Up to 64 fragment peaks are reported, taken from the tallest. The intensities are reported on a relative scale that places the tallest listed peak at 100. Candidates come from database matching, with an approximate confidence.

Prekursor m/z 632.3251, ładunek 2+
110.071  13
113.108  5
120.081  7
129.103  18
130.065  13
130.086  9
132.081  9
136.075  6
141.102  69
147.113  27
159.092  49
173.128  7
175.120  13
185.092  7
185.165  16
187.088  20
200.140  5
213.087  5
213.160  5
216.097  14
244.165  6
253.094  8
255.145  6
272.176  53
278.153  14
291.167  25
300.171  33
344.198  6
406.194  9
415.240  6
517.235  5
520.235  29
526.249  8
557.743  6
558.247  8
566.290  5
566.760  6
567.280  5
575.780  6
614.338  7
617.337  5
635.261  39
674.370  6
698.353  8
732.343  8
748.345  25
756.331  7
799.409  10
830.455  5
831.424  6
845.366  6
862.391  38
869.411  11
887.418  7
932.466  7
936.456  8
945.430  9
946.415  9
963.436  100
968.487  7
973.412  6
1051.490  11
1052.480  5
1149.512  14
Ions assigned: 110.071 (imm H), 120.081 (imm F), 129.103 (y1-H2O), 130.086 (y1-NH3), 147.113 (y1), 185.165 (a2), 213.160 (b2), 278.153 (y2), 517.235 (y9-H2O^2+), 526.249 (y9^2+), 566.290 (b5), 575.780 (y10^2+), 698.353 (y6), 799.409 (y7), 869.411 (b8-H2O), 887.418 (b8), 936.456 (y8), 968.487 (b9-H2O), 1051.490 (y9)
Potential peptides:
1. IVDHTSFSVMK | 0.99
Molecular formula: C56H90N14O17S; Calculated monoisotopic mass: 1262.6329 Da; Error: +2.2 ppm; Backbone bonds with an ion: 8 of 10; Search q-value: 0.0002; Precursor neutral mass: 1262.636 Da

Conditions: Derived from Bos taurus. Conditions of this sample: strain: Holstein; material: rumen epithelium. Enzymatic digestion was performed using trypsin. MS/MS on Q Exactive HF, fragmentation by HCD.